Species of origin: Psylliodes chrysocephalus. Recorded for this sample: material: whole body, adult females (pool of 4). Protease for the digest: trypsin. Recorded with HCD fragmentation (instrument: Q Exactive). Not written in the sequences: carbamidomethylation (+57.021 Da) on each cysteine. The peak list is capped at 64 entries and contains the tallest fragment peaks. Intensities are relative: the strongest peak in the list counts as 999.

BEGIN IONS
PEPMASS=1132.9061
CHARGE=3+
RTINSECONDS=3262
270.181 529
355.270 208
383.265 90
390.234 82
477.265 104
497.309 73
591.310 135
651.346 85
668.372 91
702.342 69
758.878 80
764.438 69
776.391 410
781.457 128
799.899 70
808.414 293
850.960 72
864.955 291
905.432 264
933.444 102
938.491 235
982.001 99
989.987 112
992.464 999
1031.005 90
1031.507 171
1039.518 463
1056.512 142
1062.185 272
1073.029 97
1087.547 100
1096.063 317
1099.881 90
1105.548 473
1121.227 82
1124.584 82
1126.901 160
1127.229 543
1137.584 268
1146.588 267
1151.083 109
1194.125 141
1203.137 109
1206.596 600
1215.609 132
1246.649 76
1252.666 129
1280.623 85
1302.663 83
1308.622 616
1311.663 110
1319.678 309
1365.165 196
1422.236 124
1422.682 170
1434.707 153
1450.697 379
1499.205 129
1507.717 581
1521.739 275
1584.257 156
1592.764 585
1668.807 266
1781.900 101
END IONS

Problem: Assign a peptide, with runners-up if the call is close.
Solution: VIGLNGNIGEERPHEIFSDLTISEGQNSGSVK, probability 99%

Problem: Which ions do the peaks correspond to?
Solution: 390.234 (y4) | 477.265 (y5) | 591.310 (y6) | 776.391 (y8) | 905.432 (y9) | 992.464 (y10) | 1105.548 (y11) | 1206.596 (y12) | 1319.678 (y13) | 1434.707 (y14) | 1521.739 (y15) | 1668.807 (y16) | 1781.900 (y17) | 1073.029 (y20^2+) | 1151.083 (y21^2+) | 1215.609 (y22^2+) | 1308.622 (y24^2+) | 1365.165 (y25^2+) | 1450.697 (y27^2+) | 1507.717 (y28^2+) | 1062.185 (y30^3+) | 1099.881 (y31^3+) | 270.181 (b3) | 383.265 (b4) | 497.309 (b5) | 668.372 (b7) | 781.457 (b8) | 1252.666 (b12) | 808.414 (b15^2+) | 864.955 (b16^2+) | 938.491 (b17^2+) | 982.001 (b18^2+) | 1039.518 (b19^2+) | 1096.063 (b20^2+) | 1146.588 (b21^2+) | 1203.137 (b22^2+) | 1246.649 (b23^2+) | 702.342 (y7-17) | 1087.547 (y11-18) | 1302.663 (y13-17) | 1499.205 (y28-17^2+) | 1584.257 (y30-17^2+) | 651.346 (b7-17) | 764.438 (b8-17) | 799.899 (b15-17^2+) | 1031.005 (b19-17^2+) | 1137.584 (b21-18^2+) | 1194.125 (b22-18^2+) | 355.270 (a4) | 1126.901 (prec-18^3+) | 1127.229 (prec-17^3+) | 1031.507 (b19-17^2+ isotope)